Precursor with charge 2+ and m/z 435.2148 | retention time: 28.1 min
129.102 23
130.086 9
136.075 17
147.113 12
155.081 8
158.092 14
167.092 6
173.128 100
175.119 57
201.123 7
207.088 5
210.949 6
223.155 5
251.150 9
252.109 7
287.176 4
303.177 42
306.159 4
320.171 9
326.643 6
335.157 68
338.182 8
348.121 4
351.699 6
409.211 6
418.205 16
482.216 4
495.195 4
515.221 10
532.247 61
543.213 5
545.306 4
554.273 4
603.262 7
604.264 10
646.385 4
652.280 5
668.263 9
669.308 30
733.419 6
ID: HLSNDQR (fairly high)
Mods: none
Calculated mass: 868.4151 Da
Precursor error: -0.1 ppm
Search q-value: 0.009
From protein: Rho GTPase-activating protein 25 (Arhgap25, Q8BYW1)
Identified fragments: 158.092 (y1-NH3); 175.119 (y1); 223.155 (a2); 251.150 (b2); 303.177 (y2); 320.171 (b3-H2O); 338.182 (b3); 418.205 (y3); 515.221 (y4-NH3); 532.247 (y4)

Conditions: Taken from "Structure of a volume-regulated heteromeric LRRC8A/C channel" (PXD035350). Species listed for the study: Homo sapiens and Mus musculus. Cleaved with trypsin. The data come from Orbitrap Exploris 480.